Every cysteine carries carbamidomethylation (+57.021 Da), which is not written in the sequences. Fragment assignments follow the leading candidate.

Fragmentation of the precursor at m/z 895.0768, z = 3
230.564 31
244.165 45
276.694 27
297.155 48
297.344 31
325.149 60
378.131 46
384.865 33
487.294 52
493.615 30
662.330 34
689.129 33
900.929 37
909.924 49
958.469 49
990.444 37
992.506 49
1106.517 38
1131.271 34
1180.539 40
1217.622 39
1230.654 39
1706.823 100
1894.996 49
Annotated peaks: 244.17: y(2) +PK, 990.44: y(8), 1706.82: y(15), 1106.52: y(19)^2, 325.15: b(3) +(pyro)-QNV, 297.16: a(3), 378.13: internal FDD
Proposed peptide: (pyro)-QNVFDDFQAAANYLISHEYTEPK (60%) / something else (40%)

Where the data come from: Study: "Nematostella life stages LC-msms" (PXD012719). The sample was sourced from Nematostella vectensis. Proteolytic enzyme: trypsin. Run on Q Exactive. Multiply charged fragments may be listed at their singly charged m/z, since the data were charge-deconvoluted.